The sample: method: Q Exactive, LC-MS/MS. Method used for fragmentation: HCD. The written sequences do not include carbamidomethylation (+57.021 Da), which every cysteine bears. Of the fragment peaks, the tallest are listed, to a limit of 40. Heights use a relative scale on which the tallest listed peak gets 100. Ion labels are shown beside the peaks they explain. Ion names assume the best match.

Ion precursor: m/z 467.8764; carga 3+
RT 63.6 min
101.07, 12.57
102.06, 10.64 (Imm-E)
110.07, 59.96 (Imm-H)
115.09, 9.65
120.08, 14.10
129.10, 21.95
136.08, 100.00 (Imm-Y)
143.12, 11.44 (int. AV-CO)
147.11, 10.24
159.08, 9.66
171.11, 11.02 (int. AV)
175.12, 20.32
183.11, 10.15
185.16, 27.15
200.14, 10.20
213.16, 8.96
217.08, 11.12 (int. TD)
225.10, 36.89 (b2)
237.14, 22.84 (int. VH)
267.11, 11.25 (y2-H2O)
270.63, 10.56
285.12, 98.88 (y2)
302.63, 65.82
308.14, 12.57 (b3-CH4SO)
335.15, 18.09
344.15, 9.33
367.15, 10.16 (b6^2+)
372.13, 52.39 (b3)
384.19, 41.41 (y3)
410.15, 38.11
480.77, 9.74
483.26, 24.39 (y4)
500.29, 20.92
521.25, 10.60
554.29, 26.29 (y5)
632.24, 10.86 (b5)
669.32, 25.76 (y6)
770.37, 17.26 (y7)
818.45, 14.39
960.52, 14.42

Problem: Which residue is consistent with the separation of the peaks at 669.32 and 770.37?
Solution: The interval measures 101.05 and matches threonine (T), residue mass 101.05.

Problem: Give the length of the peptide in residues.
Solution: Peptide length = 12 residues.

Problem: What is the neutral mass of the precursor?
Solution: The m/z less the proton mass (1.00728), all multiplied by 3, is 1400.607 Da.

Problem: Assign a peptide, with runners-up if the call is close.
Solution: SHM(+15.99)PYTDAVVHE (confidence 99%)

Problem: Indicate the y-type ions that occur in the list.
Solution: y2, y3, y4, y5, y6 and y7.

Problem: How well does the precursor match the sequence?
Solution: m/z calculated: 467.8750. Resulting error: +3.1 ppm.

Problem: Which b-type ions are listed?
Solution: b2, b3, b5 and b6.